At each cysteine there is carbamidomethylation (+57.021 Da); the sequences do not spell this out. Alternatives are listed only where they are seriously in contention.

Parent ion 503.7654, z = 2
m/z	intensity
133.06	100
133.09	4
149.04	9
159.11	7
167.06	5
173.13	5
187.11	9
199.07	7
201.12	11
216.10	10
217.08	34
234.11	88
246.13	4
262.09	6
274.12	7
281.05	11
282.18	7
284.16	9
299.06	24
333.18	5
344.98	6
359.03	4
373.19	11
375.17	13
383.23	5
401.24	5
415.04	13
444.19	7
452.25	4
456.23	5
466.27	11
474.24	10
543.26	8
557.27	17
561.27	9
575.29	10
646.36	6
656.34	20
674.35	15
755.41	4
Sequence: VSLTCLVTN (prob. 99%)
PTMs: only the fixed ones
Theoretical neutral mass: 1005.5165 Da
Error: -0.2 ppm
Bond coverage: 6 of 8
Order not shown by the fragments: V1-S2, L3-T4
Ions assigned: 133.06 y(1), 159.11 a(2), 173.13 int SL-CO, 187.11 b(2), 201.12 int SL, 216.10 y(2)-H2O, 217.08 y(2)-NH3, 234.11 y(2), 246.13 int CL-CO, 262.09 int TC, 274.12 int CL, 282.18 b(3)-H2O, 333.18 y(3), 373.19 int CLV, 375.17 int LTC, 383.23 b(4)-H2O, 401.24 b(4), 474.24 int TCLV, 543.26 b(5)-H2O, 561.27 b(5), 646.36 a(6), 656.34 b(6)-H2O, 674.35 b(6), 755.41 b(7)-H2O

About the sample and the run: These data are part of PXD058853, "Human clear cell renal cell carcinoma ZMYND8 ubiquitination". Taxonomy: Homo sapiens. The sample: strain: HEK293T; material: cell lysate immunoprecipitate; genotype: overexpression of tagged ZMYND8, ubiquitin and SPOP. Digestion enzyme: trypsin. Spectra from LTQ Orbitrap Elite. Note that fragments of known charge are reported as if singly charged.